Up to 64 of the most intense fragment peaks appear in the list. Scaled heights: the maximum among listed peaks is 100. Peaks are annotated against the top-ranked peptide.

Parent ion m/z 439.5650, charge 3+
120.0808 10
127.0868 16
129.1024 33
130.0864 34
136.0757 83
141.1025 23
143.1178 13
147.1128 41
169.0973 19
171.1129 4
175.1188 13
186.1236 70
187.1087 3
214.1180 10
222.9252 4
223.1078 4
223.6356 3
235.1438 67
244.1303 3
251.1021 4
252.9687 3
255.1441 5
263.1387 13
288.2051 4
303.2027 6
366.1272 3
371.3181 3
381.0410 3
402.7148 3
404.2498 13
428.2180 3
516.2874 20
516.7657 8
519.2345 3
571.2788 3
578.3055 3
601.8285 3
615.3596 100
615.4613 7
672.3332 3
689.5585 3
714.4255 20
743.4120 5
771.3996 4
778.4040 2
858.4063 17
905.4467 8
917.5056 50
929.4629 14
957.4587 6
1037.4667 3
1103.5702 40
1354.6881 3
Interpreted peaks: y1 +K (147.1128); y3 +GV (303.2027); y4 +T (404.2498); y7++ +RDE (402.7148); y8 +L (917.5056); y9++ +D (516.7657); y10 +A (1103.5702); y11++ +V (601.8285); b2 +NV (214.1180); y1-H2O (129.1024); y1-NH3 (130.0864); a2 (186.1236)
Leading candidate: NVADLRDETGVK
Confidence: 0.99
Other candidates: none close
Modifications: none | Formula: C54H93N17O21 | Mass error: -0.0 ppm | Matched intensity: 37% | Species: Verticillium dahliae | Stretches of unproven order: R6-E8, G10-V11

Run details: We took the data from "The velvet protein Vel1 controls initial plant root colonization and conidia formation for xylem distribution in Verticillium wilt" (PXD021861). The sample under study is from Verticillium dahliae JR2. Sample conditions: strain: JR2; material: mycelium; medium: potato dextrose medium; time: 72 h growth; extract: GFP-Trap affinity pull-down. Cleaved with trypsin. Which instrument? Q Exactive HF. Processing: isotope clusters collapsed and converted to charge 1; other peaks left as measured.